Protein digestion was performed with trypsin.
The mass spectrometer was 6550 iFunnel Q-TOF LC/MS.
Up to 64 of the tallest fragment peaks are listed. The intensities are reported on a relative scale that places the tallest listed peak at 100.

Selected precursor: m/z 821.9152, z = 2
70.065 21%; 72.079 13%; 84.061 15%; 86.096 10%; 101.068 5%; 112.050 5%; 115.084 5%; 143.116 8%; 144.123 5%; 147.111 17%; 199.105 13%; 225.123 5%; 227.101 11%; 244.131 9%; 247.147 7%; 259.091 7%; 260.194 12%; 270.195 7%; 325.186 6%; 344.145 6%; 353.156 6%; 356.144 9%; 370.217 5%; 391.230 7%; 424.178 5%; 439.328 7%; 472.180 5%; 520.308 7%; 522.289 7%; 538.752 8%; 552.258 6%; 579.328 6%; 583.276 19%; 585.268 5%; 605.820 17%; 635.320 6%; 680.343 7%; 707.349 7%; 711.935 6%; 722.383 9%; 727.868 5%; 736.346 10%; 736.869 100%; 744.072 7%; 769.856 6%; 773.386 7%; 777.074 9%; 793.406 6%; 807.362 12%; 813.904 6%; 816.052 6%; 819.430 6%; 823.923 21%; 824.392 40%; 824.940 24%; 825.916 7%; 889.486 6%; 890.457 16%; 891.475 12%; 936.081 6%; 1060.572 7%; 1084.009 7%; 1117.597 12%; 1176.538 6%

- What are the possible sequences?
  GLPEEGGIALADEMLK, 99%

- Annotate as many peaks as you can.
  immonium P 70.065
immonium L/I 86.096
a2 143.116
y1 147.111
y2 260.194
int PEE 356.144
y3 391.230
b6 583.276
y14-H2O++ 727.868
y14++ 736.869
y15++ 793.406
y7 819.430
y8 890.457
y10 1060.572
y11 1117.597

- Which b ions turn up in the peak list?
  b6.